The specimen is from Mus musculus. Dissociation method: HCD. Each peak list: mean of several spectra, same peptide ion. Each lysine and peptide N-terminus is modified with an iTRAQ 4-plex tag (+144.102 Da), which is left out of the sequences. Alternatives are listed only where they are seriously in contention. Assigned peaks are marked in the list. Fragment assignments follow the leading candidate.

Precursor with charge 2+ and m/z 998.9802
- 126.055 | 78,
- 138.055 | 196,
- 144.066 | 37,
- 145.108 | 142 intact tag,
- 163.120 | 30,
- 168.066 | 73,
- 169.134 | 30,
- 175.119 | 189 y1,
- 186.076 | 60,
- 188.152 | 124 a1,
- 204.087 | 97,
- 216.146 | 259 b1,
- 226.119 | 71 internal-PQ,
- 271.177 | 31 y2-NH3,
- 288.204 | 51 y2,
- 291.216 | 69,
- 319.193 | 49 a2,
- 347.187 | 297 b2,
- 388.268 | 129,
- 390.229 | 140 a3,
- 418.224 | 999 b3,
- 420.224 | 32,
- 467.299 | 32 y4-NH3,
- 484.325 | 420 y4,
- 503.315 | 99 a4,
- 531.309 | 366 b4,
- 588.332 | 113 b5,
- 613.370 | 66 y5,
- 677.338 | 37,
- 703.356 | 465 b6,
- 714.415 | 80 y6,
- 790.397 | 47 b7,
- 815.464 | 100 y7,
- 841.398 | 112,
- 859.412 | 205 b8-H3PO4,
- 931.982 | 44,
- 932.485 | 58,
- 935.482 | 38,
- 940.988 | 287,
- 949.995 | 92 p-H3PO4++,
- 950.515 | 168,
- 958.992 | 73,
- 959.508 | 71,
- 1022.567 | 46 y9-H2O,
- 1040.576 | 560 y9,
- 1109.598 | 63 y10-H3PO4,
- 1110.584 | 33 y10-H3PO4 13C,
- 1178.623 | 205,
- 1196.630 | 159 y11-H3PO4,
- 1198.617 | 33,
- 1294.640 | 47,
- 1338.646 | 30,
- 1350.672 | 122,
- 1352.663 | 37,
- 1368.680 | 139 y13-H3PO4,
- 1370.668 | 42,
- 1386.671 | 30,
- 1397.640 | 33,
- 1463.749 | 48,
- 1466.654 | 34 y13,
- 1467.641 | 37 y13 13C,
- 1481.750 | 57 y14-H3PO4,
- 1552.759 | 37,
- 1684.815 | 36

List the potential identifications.
AMALGDSS[Phospho]PQTTEPVLR [0.99]